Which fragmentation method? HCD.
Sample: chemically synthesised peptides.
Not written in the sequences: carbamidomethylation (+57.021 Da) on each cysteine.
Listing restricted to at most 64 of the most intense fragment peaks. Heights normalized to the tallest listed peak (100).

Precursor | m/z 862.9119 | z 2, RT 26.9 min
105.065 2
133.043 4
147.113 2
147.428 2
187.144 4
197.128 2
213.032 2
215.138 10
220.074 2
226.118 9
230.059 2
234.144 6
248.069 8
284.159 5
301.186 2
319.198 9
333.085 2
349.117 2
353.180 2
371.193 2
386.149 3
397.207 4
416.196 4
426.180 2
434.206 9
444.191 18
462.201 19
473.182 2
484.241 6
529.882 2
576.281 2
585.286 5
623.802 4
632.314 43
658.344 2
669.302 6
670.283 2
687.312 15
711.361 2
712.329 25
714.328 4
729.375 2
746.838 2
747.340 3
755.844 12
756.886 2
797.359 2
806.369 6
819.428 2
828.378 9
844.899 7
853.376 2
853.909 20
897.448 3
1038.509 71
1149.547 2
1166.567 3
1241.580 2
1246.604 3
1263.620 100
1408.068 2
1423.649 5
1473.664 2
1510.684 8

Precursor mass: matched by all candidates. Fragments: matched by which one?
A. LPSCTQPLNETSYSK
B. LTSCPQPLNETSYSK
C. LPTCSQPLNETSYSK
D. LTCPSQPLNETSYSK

B = LTSCPQPLNETSYSK. A count of matched b and y ions gives 13 for A, 21 for B, 13 for C and 16 for D.

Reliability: 0.99
Assigned peaks: immonium C(cam) = 133.043 | y1 = 147.113 | a2 = 187.144 | b2-H2O = 197.128 | b2 = 215.138 | SC-CO internal = 220.074 | PQ internal = 226.118 | SC-H2O internal = 230.059 | y2 = 234.144 | SC internal = 248.069 | b3-H2O = 284.159 | TSC internal = 349.117 | CPQ internal = 386.149 | y3 = 397.207 | a4 = 434.206 | b4-H2O = 444.191 | b4 = 462.201 | SCPQ internal = 473.182 | y4 = 484.241 | y5 = 585.286 | y11-NH3++ = 623.802 | y11++ = 632.314 | b6-H2O = 669.302 | b6-NH3 = 670.283 | b6 = 687.312 | y12++ = 712.329 | y6 = 714.328 | y13-H2O++ = 746.838 | y13-H2O++ iso1 = 747.340 | y13++ = 755.844 | y14-H2O++ = 797.359 | y14++ = 806.369 | y7 = 828.378 | p-H2O++ = 853.909 | b8 = 897.448 | y9 = 1038.509 | y10-NH3 = 1149.547 | y10 = 1166.567 | b11 = 1241.580 | y11-NH3 = 1246.604 | y11 = 1263.620 | y12 = 1423.649 | b13-H2O = 1473.664 | y13 = 1510.684